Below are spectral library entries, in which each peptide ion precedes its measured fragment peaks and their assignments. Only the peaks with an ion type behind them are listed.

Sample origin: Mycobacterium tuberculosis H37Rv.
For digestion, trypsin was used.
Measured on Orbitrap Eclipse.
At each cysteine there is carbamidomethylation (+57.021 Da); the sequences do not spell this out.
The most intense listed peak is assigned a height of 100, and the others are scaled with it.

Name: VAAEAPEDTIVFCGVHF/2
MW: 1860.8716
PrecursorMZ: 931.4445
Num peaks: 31
110.0709 14 immonium H
120.0808 9 immonium F
143.1178 22 a2
171.1127 38 b2
242.1507 45 b3
272.1243 63 int(AAE)
303.1460 43 y2
342.1305 31 int(PED)
343.1616 58 int(AAEA)
343.1957 11 a4
353.1851 11 b4-H2O
371.1931 36 b4
414.2366 18 a5
442.2336 14 b5
443.1767 14 int(PEDT)
459.2381 9 y4
556.2635 18 int(PEDTI)
619.2684 37 y5
655.3322 13 int(PEDTIV)
701.8339 10 y12-H2O²⁺
710.8332 20 y12²⁺
766.3372 65 y6
865.4099 53 y7
978.4840 13 y8
1079.5314 22 y9
1194.5601 22 y10
1323.6011 9 y11
1403.6581 12 b13
1420.6570 100 y12
1491.7001 11 y13
1492.7041 13 y13 13C
Confidence: confident, 99%

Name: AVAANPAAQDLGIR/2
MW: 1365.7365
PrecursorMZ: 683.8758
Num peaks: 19
143.1173 15 a2
171.1129 22 b2
175.1187 27 y1
242.1500 31 b3
257.1227 8 int(AAN)
285.1925 20 a4
288.2039 10 y2
313.1875 9 b4
345.2233 9 y3
410.2031 6 b5-NH3
427.2276 12 b5
458.3128 9 y4
470.7645 30 y9²⁺
701.4006 11 y6
772.4282 18 y7
843.4712 16 y8
940.5220 100 y9
1054.5588 20 y10
1196.6290 11 y12
Confidence: confident, 99%